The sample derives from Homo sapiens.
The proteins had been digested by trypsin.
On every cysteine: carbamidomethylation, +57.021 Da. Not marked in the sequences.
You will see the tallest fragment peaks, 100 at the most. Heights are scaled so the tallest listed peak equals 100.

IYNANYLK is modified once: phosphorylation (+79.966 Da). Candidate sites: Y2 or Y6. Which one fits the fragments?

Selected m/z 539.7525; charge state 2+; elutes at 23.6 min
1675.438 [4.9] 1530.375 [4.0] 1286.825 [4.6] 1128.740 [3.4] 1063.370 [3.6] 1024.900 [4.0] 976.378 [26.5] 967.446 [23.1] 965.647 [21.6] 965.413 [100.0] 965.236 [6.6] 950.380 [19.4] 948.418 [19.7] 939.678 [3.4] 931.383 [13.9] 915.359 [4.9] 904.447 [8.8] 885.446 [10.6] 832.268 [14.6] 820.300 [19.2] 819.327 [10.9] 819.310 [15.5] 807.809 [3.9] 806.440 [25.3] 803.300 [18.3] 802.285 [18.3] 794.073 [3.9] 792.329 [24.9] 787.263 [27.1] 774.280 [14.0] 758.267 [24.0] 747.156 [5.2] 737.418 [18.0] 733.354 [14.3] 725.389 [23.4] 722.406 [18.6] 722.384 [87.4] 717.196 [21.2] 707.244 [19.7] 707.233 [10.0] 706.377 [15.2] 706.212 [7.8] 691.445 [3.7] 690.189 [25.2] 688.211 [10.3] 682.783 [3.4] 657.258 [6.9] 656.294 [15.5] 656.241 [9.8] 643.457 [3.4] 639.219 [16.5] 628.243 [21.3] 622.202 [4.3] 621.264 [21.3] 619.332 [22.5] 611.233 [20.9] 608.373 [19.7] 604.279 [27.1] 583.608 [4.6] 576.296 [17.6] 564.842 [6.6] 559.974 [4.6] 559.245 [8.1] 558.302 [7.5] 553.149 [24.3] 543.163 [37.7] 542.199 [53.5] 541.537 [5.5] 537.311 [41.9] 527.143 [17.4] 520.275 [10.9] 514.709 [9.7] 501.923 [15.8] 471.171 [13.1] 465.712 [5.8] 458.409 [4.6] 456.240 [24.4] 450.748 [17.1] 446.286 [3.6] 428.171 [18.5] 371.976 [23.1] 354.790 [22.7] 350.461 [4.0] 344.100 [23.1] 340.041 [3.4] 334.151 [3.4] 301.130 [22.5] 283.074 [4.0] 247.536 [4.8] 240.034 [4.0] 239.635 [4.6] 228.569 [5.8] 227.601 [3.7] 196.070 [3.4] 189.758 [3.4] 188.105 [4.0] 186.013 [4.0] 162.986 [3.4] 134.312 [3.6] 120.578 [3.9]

The site is Y2, that is, IY(+79.97)NANYLK. A modification at Y2 accounts for y4 at 537.311, b4 at 542.199 and y6 at 722.384, whereas one at Y6 does not.

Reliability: very strong, 99%
Fragment assignments: 471.171 [b3] | 520.275 [y4-NH3] | 537.311 [y4] | 542.199 [b4] | 543.163 [int. Y(+79.97)NAN] | 639.219 [b5-NH3] | 656.241 [b5] | 722.384 [y6] | 802.285 [b6-NH3] | 819.310 [b6] | 915.359 [b7-NH3] | 965.413 [y7]